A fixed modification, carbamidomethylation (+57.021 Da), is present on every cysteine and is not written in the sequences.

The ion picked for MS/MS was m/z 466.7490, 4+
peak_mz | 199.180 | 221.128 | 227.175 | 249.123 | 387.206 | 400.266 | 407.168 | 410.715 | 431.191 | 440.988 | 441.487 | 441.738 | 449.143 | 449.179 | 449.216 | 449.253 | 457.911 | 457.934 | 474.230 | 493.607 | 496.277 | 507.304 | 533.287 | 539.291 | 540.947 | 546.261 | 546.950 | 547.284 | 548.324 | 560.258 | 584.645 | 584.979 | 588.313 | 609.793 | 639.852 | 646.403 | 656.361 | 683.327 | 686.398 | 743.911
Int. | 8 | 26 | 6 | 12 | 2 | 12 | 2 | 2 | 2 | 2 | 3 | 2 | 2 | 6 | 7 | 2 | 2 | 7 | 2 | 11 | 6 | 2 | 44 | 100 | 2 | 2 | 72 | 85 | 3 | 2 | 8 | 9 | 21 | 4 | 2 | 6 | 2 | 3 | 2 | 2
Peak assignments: {"539.291": "y(13) 3+", "221.128": "a(2)", "588.313": "y(14) 3+", "249.123": "b(2)", "400.266": "y(3)", "457.934": "y(11) 3+", "646.403": "y(5)", "496.277": "y(12) 3+", "609.793": "b(10) 2+", "548.324": "y(9) 2+", "683.327": "b(11) 2+", "441.487": "y(14) 4+", "560.258": "b(9) 2+", "441.738": "y(14) 4+ iso1", "686.398": "y(11) 2+", "743.911": "y(12) 2+"}
Candidates:
1. TFEDYLHNVVFVPRK [0.99]
PTMs: none
Explained intensity: 43%
Backbone bonds with an ion: 9 of 14
From protein: Tyrosine-protein kinase receptor (Insr, M4TKR7)
Protein's organism: Mus musculus
Residues whose order the peaks leave open: Y5-L6, H7-V9, P13-K15

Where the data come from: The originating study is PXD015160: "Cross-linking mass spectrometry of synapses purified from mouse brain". Sample from Mus musculus. The sample was digested using trypsin. Measured on LTQ Orbitrap (CID).